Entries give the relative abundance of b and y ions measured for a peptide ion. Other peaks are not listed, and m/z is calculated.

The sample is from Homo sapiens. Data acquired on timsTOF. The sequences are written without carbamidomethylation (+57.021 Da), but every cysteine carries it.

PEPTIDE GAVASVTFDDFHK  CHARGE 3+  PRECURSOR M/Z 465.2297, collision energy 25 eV
```
picco 431.240: 0.65 [y3]
picco 455.209: 0.97 [y7^2]
picco 546.267: 0.68 [y4]
picco 548.259: 0.85 [y9^2]
picco 583.777: 0.59 [y10^2]
picco 633.312: 0.62 [y11^2]
picco 661.294: 1.00 [y5]
picco 808.362: 0.53 [y6]
picco 909.410: 0.64 [y7]
picco 1095.510: 0.51 [y9]
picco 1166.548: 0.73 [y10]
```

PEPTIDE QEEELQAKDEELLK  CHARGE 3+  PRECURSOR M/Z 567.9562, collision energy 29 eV
```
picco 260.197: 0.50 [y2]
picco 373.281: 0.28 [y3]
picco 437.748: 0.63 [y7^2]
picco 473.266: 0.70 [y8^2]
picco 537.295: 0.58 [y9^2]
picco 593.838: 0.67 [y10^2]
picco 629.278: 0.55 [b5]
picco 631.366: 0.47 [y5]
picco 658.359: 1.00 [y11^2]
picco 722.880: 0.66 [y12^2]
picco 746.393: 0.33 [y6]
picco 787.401: 0.51 [y13^2]
picco 874.488: 0.58 [y7]
picco 945.525: 0.11 [y8]
picco 1073.584: 0.29 [y9]
```

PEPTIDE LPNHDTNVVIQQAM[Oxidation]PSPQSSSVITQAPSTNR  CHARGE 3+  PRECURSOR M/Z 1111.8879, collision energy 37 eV
```
picco 574.294: 1.00 [y5]
picco 645.331: 0.61 [y6]
picco 773.390: 0.57 [y7]
picco 786.902: 0.64 [y15^2]
picco 789.391: 0.73 [b14^2]
picco 792.363: 0.27 [b7]
picco 878.945: 0.96 [y17^2]
picco 952.463: 0.66 [y18^2]
picco 990.500: 0.57 [b9]
picco 1103.584: 0.36 [b10]
picco 1172.582: 0.24 [y22^2]
picco 1174.071: 0.45 [b22^2]
picco 1345.166: 0.87 [b25^2]
picco 1359.702: 0.36 [b12]
picco 1380.685: 0.64 [b26^2]
picco 1430.739: 0.14 [b13]
picco 1472.727: 0.40 [b28^2]
picco 1577.774: 0.27 [b14]
```

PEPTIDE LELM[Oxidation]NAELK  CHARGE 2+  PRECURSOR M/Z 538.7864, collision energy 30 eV
```
picco 243.134: 0.59 [b2]
picco 389.239: 0.51 [y3]
picco 460.277: 0.48 [y4]
picco 574.320: 0.40 [y5]
picco 688.333: 0.38 [b6]
picco 721.355: 0.76 [y6]
picco 834.439: 1.00 [y7]
picco 930.460: 0.38 [b8]
picco 963.482: 0.34 [y8]
```

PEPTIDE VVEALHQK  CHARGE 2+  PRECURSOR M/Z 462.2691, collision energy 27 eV
```
picco 328.187: 0.22 [b3]
picco 412.230: 0.73 [y3]
picco 525.314: 0.80 [y4]
picco 596.352: 1.00 [y5]
picco 725.394: 0.76 [y6]
picco 824.462: 0.81 [y7]
```

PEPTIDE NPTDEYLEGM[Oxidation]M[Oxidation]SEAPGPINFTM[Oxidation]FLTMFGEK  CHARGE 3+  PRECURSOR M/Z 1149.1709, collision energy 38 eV
```
picco 333.177: 0.25 [y3]
picco 480.245: 0.22 [y4]
picco 557.220: 0.48 [b5]
picco 611.286: 0.39 [y5]
picco 712.333: 1.00 [y6]
picco 720.284: 0.40 [b6]
picco 833.368: 0.24 [b7]
picco 846.412: 0.39 [y14^2]
picco 923.449: 0.82 [y16^2]
picco 958.968: 0.78 [y17^2]
picco 962.410: 0.41 [b8]
picco 1019.432: 0.16 [b9]
picco 1023.489: 0.32 [y18^2]
picco 1220.569: 0.15 [y10]
picco 1313.502: 0.16 [b11]
picco 1445.146: 0.18 [y25^2]
picco 1529.577: 0.05 [b13]
picco 1600.614: 0.12 [b14]
picco 1697.667: 0.12 [b15]
```

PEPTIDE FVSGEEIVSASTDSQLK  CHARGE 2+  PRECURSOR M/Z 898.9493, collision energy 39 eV
```
picco 334.176: 0.61 [b3]
picco 475.287: 0.36 [y4]
picco 520.240: 0.56 [b5]
picco 590.314: 0.33 [y5]
picco 649.283: 0.46 [b6]
picco 691.362: 0.41 [y6]
picco 762.367: 1.00 [b7]
picco 778.394: 0.73 [y7]
picco 849.431: 0.40 [y8]
picco 861.435: 0.51 [b8]
picco 936.463: 0.61 [y9]
picco 948.467: 0.22 [b9]
picco 1019.504: 0.31 [b10]
picco 1035.532: 0.54 [y10]
picco 1106.536: 0.57 [b11]
picco 1148.616: 0.51 [y11]
picco 1277.658: 0.33 [y12]
picco 1406.701: 0.34 [y13]
picco 1463.722: 0.34 [y14]
picco 1550.754: 0.08 [y15]
```

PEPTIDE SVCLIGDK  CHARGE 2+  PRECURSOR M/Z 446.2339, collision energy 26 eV
```
picco 319.161: 0.26 [y3]
picco 347.138: 0.11 [b3]
picco 432.245: 0.34 [y4]
picco 545.329: 0.27 [y5]
picco 705.360: 1.00 [y6]
picco 804.428: 0.03 [y7]
```

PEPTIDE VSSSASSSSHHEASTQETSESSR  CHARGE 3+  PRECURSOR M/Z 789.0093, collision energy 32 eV
```
picco 565.258: 0.91 [y5]
picco 666.305: 0.60 [y6]
picco 785.840: 1.00 [b16^2]
picco 795.348: 0.37 [y7]
picco 836.862: 0.19 [y15^2]
picco 923.406: 0.57 [y8]
picco 967.410: 0.69 [y18^2]
picco 1024.454: 0.32 [y9]
picco 1046.444: 0.40 [y20^2]
picco 1089.960: 0.54 [y21^2]
picco 1133.476: 0.63 [y22^2]
```

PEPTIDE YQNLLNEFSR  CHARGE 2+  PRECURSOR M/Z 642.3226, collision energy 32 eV
```
picco 292.129: 0.65 [b2]
picco 406.172: 0.30 [b3]
picco 409.219: 0.66 [y3]
picco 519.256: 0.48 [b4]
picco 538.262: 0.40 [y4]
picco 632.340: 0.53 [b5]
picco 652.305: 0.37 [y5]
picco 765.389: 0.40 [y6]
picco 878.473: 1.00 [y7]
picco 992.516: 0.56 [y8]
```

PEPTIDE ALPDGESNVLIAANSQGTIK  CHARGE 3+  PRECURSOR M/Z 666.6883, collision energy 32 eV
```
picco 418.266: 0.56 [y4]
picco 445.241: 0.54 [y9^2]
picco 501.783: 0.76 [y10^2]
picco 546.325: 0.71 [y5]
picco 583.272: 0.28 [b6]
picco 633.357: 0.37 [y6]
picco 747.400: 0.62 [y7]
picco 784.347: 0.52 [b8]
picco 818.437: 0.71 [y8]
picco 883.416: 0.53 [b9]
picco 889.474: 1.00 [y9]
picco 907.468: 0.89 [y18^2]
picco 996.500: 0.51 [b10]
picco 1002.558: 0.66 [y10]
picco 1115.642: 0.28 [y11]
picco 1328.753: 0.32 [y13]
```

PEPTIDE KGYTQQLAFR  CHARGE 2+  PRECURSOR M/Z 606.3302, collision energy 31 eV
```
picco 349.187: 0.88 [b3]
picco 393.224: 0.90 [y3]
picco 450.235: 0.31 [b4]
picco 506.309: 0.99 [y4]
picco 578.293: 0.94 [b5]
picco 634.367: 0.65 [y5]
picco 706.352: 0.77 [b6]
picco 762.426: 0.77 [y6]
picco 863.473: 0.87 [y7]
picco 1026.537: 1.00 [y8]
picco 1083.558: 0.14 [y9]
```

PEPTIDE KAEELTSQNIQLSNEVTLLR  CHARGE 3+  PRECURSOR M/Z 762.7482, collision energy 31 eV
```
picco 401.287: 0.39 [y3]
picco 422.748: 0.19 [y7^2]
picco 444.227: 0.26 [b8^2]
picco 458.225: 0.27 [b4]
picco 466.264: 0.36 [y8^2]
picco 501.249: 0.49 [b9^2]
picco 502.335: 0.35 [y4]
picco 522.806: 0.31 [y9^2]
picco 557.791: 0.36 [b10^2]
picco 571.309: 0.37 [b5]
picco 586.835: 0.45 [y10^2]
picco 601.403: 0.38 [y5]
picco 621.820: 0.63 [b11^2]
picco 643.377: 0.85 [y11^2]
picco 672.356: 0.32 [b6]
picco 678.362: 0.97 [b12^2]
picco 721.878: 0.75 [b13^2]
picco 730.446: 0.80 [y6]
picco 759.388: 0.14 [b7]
picco 764.428: 0.44 [y13^2]
picco 807.944: 0.38 [y14^2]
picco 843.421: 0.44 [b15^2]
picco 844.489: 0.89 [y7]
picco 887.447: 0.33 [b8]
picco 915.010: 0.20 [y16^2]
picco 931.521: 1.00 [y8]
picco 943.479: 0.33 [b17^2]
picco 1000.021: 0.20 [b18^2]
picco 1001.490: 0.50 [b9]
picco 1044.053: 0.60 [y18^2]
picco 1044.605: 0.29 [y9]
picco 1056.563: 0.27 [b19^2]
picco 1079.571: 0.22 [y19^2]
picco 1114.574: 0.50 [b10]
picco 1172.663: 0.27 [y10]
picco 1242.632: 0.32 [b11]
picco 1285.747: 0.19 [y11]
picco 1355.717: 0.11 [b12]
```

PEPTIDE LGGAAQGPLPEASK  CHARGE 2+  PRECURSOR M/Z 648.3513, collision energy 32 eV
```
picco 234.145: 0.27 [y2]
picco 299.171: 0.21 [b4]
picco 305.182: 0.18 [y3]
picco 370.208: 0.42 [b5]
picco 434.225: 0.40 [y4]
picco 498.267: 0.73 [b6]
picco 531.277: 1.00 [y5]
picco 555.289: 0.43 [b7]
picco 644.361: 0.34 [y6]
picco 652.341: 0.27 [b8]
picco 741.414: 0.90 [y7]
picco 765.425: 0.26 [b9]
picco 798.436: 0.99 [y8]
picco 926.494: 0.53 [y9]
picco 991.521: 0.58 [b11]
picco 997.531: 0.39 [y10]
picco 1125.590: 0.31 [y12]
picco 1149.590: 0.19 [b13]
```